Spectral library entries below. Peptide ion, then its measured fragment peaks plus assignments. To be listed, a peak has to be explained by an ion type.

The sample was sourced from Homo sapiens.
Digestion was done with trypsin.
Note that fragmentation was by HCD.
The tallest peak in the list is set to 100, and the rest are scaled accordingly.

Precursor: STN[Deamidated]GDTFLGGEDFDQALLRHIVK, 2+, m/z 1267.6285
110.072 4 Imm-H
120.081 5 Imm-F
147.113 9 y1
389.132 4 internal-TN[Deamidated]GD
496.323 15 y4
652.425 14 y5
706.279 5 b7-H2O
724.274 4 b7
765.515 9 y6
819.348 5 b8-H2O
837.365 8 b8
849.465 7 y15^2
878.598 8 y7
905.998 13 y16^2
979.525 11 y17^2
1030.056 44 y18^2
1077.691 51 y9
1087.565 5 y19^2
1088.507 17 b20^2
1107.059 9 y20-H2O^2
1107.576 9 y20-NH3^2
1116.078 100 y20^2
1145.048 26 b21^2
1164.592 10 y21-H2O^2
1165.078 11 y21-NH3^2
1173.590 44 y21^2
1174.094 70 y21^2 M+1
1186.084 4 b22-NH3^2
1192.724 5 y10
1194.578 27 b22^2
1195.079 50 b22^2 M+1
1258.643 41 precursor-H2O^2
1259.127 82 precursor-NH3^2
1339.791 20 y11
1454.802 14 y12
1457.576 14 b14
1640.877 9 y14
1641.887 10 y14 M+1
1697.893 27 y15
1810.990 8 y16
Reliability: firm, 99%